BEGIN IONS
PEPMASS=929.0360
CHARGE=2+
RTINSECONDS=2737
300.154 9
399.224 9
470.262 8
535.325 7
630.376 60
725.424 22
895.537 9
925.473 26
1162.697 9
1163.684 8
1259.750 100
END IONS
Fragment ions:
* 725.424 = y7
* 895.537 = y9 +AV
* 1162.697 = y12 +PAV
* 1259.750 = y13 +P
* 630.376 = y13(2+)
* 300.154 = b3 +LAD
* 399.224 = b4 +V
* 470.262 = b5 +A
* 535.325 = internal-PPAVAV
Best hit: LADVAQPPAVAVPLATPAR
Assignment confidence: 0.90
Modified residues: none | Calculated mass: 1856.0520 Da | Intensity explained: 87% | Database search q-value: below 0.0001 | From protein: GMP reductase (guaB1, A0A9R0P5X9) | Measured neutral mass: 1856.057 Da

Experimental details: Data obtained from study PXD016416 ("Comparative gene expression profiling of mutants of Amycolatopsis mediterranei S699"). The sample was obtained from Amycolatopsis mediterranei S699. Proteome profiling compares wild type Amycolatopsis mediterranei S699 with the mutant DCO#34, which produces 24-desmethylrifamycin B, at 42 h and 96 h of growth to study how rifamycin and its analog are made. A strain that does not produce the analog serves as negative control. Recorded for this sample: material: cells. The protein sample was treated with trypsin for digestion. Acquisition was done on Q Exactive.